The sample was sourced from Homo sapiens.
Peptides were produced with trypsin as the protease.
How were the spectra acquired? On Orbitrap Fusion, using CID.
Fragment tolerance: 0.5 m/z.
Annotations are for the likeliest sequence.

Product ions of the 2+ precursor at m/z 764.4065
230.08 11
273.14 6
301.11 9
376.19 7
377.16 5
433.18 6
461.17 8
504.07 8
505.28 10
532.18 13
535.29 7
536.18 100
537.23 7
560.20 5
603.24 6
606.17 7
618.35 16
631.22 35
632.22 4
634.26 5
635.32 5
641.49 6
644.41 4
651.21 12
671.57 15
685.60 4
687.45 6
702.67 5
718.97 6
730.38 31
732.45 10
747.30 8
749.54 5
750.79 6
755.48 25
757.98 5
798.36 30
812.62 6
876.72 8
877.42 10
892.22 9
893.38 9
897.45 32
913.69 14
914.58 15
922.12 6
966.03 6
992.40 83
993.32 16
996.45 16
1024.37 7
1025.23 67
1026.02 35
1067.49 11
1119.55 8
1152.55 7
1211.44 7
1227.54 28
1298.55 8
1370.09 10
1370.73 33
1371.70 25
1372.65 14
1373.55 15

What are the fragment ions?
376.19: y1 +K[TMT6plex], 536.18: y2 +C[Carbamidomethyl], 651.21: y3 +D, 798.36: y4 +F, 897.45: y5 +V, 996.45: y6 +V, 1067.49: y7 +A, 1227.54: y8 +C[Carbamidomethyl], 301.11: b1 +[TMT6plex]-A, 461.17: b2 +C[Carbamidomethyl], 532.18: b3 +A, 631.22: b4 +V, 730.38: b5 +V, 877.42: b6 +F, 992.40: b7 +D, 1152.55: b8 +C[Carbamidomethyl], 634.26: y3-NH3, 273.14: a1, 433.18: a2, 504.07: a3, 603.24: a4, 755.48: prec-H2O++, 537.23: y2 isotope, 632.22: b4 isotope, 993.32: b7 isotope

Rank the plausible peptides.
[TMT6plex]-AC[Carbamidomethyl]AVVFDC[Carbamidomethyl]K[TMT6plex] - 99%

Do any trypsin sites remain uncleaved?
None were missed.

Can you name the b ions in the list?
b1, b2, b3, b4, b5, b6, b7 and b8.

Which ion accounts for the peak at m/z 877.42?
What appears at m/z 877.42 is b6, namely the first 6 residues (ACAVVF), charge 1+.